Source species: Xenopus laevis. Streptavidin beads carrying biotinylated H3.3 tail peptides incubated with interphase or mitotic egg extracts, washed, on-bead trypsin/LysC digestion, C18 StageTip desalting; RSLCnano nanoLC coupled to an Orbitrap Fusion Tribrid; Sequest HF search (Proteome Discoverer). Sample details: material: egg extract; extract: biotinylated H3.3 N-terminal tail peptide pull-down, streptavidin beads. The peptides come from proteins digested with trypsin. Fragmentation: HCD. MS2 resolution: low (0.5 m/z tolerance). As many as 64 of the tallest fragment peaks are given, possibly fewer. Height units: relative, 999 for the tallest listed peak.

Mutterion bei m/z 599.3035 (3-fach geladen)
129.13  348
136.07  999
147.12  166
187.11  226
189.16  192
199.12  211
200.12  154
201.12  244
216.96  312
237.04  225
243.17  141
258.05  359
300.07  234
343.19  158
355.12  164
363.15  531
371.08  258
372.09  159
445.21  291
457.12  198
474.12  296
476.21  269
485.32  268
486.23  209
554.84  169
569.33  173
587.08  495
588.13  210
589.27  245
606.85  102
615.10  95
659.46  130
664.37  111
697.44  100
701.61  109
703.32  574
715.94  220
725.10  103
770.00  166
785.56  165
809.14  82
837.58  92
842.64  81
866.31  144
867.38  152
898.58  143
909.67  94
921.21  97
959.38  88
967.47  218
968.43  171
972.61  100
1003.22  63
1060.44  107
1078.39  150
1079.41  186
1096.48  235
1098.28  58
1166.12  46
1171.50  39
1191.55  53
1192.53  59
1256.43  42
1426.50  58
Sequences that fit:
  TDIDAAIETYNLLSEK (prob. 99%)
Mods: none
Elemental formula: C78H126N18O30
Monoisotopic mass: 1794.8887 Da
Error: -0.0 ppm
Matched intensity: 48%
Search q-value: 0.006
Measured neutral mass: 1794.889 Da
Order taken from the database: T1-D2, I3-D4, S14-E15
Labelled peaks:
y1: 147.12
y3: 363.15
y4: 476.21
y5: 589.27
y6: 703.32
y7: 866.31
y8: 967.47
y9: 1096.48
b2: 216.96
b4: 445.21
b6: 587.08
y1-H2O: 129.13
y2-H2O: 258.05
y9-NH3: 1079.41
y10-H2O: 1191.55
y10-NH3: 1192.53
imm. Y: 136.07
b6 iso1: 588.13
y8 iso1: 968.43